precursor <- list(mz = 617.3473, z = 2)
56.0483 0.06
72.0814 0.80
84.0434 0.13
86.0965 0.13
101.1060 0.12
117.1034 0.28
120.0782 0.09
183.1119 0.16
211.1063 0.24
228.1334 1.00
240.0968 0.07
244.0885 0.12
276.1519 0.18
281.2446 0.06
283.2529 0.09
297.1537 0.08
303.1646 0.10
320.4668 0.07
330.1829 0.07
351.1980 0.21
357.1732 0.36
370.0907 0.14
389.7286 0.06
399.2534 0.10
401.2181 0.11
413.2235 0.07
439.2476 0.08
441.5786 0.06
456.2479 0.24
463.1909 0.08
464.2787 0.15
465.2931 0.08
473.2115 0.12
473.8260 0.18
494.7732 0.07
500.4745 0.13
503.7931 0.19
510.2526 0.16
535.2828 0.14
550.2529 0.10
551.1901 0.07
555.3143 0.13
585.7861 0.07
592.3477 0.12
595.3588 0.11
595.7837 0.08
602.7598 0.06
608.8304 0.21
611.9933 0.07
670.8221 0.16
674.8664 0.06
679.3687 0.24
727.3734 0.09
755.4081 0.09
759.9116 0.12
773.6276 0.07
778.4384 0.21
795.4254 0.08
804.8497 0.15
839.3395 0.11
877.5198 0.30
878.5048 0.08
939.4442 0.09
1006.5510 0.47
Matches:
  VQEVVSQIFGK (secure)
Intensity explained: 53%
Bonds covered: 7 of 10
Source protein: Heat shock 70 kDa protein, mitochondrial (L484_014800, W9SKK5)
Fragment assignments: 351.1980 -> y_3, 464.2787 -> y_4, 592.3477 -> y_5, 679.3687 -> y_6, 778.4384 -> y_7, 389.7286 -> y_7^2, 877.5198 -> y_8, 1006.5510 -> y_9, 228.1334 -> b_2, 357.1732 -> b_3, 456.2479 -> b_4, 555.3143 -> b_5, 494.7732 -> y_9-H2O^2, 211.1063 -> b_2-NH3, 608.8304 -> precursor-NH3^2, 72.0814 -> imm V, 84.0434 -> imm E-H2O, 86.0965 -> imm L/I, 101.1060 -> imm K, 120.0782 -> imm F

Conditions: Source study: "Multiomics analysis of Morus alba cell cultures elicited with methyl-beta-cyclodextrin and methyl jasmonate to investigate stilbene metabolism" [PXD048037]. Species of origin: Morus alba. Sample details: material: suspension culture cells; extract: total protein, phenol extraction, tryptic digest. Digestion enzyme: trypsin. Instrument = 6550 iFunnel Q-TOF LC/MS; fragmentation = CID.